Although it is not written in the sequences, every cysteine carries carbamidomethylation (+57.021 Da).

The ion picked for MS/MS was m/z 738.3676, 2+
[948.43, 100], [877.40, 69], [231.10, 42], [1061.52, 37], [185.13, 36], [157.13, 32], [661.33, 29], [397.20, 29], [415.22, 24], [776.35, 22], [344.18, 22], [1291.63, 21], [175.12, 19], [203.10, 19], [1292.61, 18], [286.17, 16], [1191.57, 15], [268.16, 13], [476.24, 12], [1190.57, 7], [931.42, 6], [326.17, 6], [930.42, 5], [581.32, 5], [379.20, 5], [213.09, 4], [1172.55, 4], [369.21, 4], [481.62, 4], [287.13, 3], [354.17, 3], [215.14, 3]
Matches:
1) AITELATDNATAER - 99%
Chemical formula: C60H102N18O25
Calculated monoisotopic mass: 1474.7264 Da
Precursor mass error: -3.9 ppm
Intensity explained: 92%
Precursor neutral mass: 1474.721 Da
Assignments:
m/z 175.12: y1
m/z 476.24: y4
m/z 661.33: y6
m/z 776.35: y7
m/z 877.40: y8
m/z 948.43: y9
m/z 1061.52: y10
m/z 1190.57: y11
m/z 1291.63: y12
m/z 185.13: b2
m/z 286.17: b3
m/z 415.22: b4
m/z 287.13: y2-NH3
m/z 930.42: y9-H2O
m/z 931.42: y9-NH3
m/z 1172.55: y11-H2O
m/z 268.16: b3-H2O
m/z 397.20: b4-H2O
m/z 581.32: b6-H2O
m/z 157.13: a2
m/z 203.10: int TE-CO
m/z 213.09: int TE-H2O
m/z 215.14: int IT
m/z 231.10: int TE
m/z 326.17: int ITE-H2O
m/z 344.18: int ITE

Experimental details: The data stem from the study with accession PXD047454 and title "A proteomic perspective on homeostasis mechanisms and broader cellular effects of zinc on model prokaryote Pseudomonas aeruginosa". The sample material stems from Pseudomonas aeruginosa PAO1. The sample: material: cells; medium: M9 minimal medium; time: 16 h (mid-log phase). The digesting enzyme was trypsin. Run on Q Exactive.